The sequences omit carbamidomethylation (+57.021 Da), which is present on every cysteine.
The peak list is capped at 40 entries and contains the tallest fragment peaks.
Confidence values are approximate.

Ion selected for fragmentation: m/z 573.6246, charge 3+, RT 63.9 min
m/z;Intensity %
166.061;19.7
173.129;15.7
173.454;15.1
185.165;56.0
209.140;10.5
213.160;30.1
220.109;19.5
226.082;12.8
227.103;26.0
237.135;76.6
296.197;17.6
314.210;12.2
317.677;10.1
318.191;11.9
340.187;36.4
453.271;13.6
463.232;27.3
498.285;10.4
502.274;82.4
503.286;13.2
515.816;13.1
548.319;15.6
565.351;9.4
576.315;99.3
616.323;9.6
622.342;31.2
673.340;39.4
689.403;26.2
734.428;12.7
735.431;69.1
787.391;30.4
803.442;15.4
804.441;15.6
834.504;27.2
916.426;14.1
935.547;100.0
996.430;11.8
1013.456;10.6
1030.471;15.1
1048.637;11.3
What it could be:
1. VHPEIINENGNPSYK(+8.01) [very strong, 99%]
Modified residues: a heavy SILAC label on K15
Chemical formula: C69[13C]6H115N19[15N]2O25
Theoretical neutral mass: 1717.8515 Da
Mass error: +0.3 ppm
Explained intensity: 52%
Backbone bonds with an ion: 10 of 14
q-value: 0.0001
Protein match: Thioredoxin domain-containing protein 12 (TXNDC12, O95881)
Protein's organism: Homo sapiens
Explained peaks: 209.140 = a2 | 227.103 = internal PE | 237.135 = b2 | 318.191 = y2 | 340.187 = internal PEI | 453.271 = internal PEII | 463.232 = b4 | 502.274 = y4 | 548.319 = a5 | 576.315 = b5 | 616.323 = y5 | 673.340 = y6 | 689.403 = b6 | 787.391 = y7 | 803.442 = b7 | 804.441 = b7 13C | 916.426 = y8 | 1030.471 = y9

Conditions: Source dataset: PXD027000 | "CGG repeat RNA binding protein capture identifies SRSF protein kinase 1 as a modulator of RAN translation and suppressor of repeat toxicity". The biological material was derived from Homo sapiens. Conditions of this sample: strain: HEK293T; material: cells; extract: FLAG pull-down of PP7-tagged RNA. The proteins had been digested by trypsin. Acquisition: HCD on Orbitrap Fusion.